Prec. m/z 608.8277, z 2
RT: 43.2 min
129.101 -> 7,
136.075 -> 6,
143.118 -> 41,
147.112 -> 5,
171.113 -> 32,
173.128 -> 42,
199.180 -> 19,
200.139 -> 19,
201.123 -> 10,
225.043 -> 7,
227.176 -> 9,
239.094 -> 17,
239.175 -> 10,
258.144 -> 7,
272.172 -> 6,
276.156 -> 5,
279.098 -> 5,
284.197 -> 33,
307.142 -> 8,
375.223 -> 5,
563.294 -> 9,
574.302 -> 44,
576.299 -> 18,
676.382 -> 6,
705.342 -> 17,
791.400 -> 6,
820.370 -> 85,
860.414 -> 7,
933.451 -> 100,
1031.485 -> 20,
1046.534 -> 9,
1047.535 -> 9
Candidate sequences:
* GLILDENSVEK (confidence 99%)
PTMs: none
Molecular formula: C52H89N13O20
Monoisotopic mass: 1215.6347 Da
Intensity explained: 64%
Bonds covered: 8 of 10
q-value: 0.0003
Neutral mass: 1215.641 Da
Order not shown by the fragments: G1-L2, N7-S8
Peak annotations:
129.101 -> 7 = y1-H2O,
136.075 -> 6 = none,
143.118 -> 41 = a2,
147.112 -> 5 = y1,
171.113 -> 32 = b2,
173.128 -> 42 = none,
199.180 -> 19 = internal LI-CO,
200.139 -> 19 = none,
201.123 -> 10 = none,
225.043 -> 7 = none,
227.176 -> 9 = internal LI,
239.094 -> 17 = none,
239.175 -> 10 = none,
258.144 -> 7 = y2-H2O,
272.172 -> 6 = none,
276.156 -> 5 = y2,
279.098 -> 5 = none,
284.197 -> 33 = b3,
307.142 -> 8 = none,
375.223 -> 5 = y3,
563.294 -> 9 = none,
574.302 -> 44 = none,
576.299 -> 18 = y5,
676.382 -> 6 = none,
705.342 -> 17 = y6,
791.400 -> 6 = none,
820.370 -> 85 = y7,
860.414 -> 7 = none,
933.451 -> 100 = y8,
1031.485 -> 20 = none,
1046.534 -> 9 = y9,
1047.535 -> 9 = y9 iso1

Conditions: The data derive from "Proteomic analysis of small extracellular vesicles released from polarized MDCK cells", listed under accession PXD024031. The sample is from Canis lupus familiaris. Sample conditions: strain: MDCK; material: small extracellular vesicles (100,000 g pellet) from conditioned medium; medium: culture medium without fetal bovine serum. The enzyme used for digestion was trypsin. The mass spectrometer used for acquisition was Q Exactive.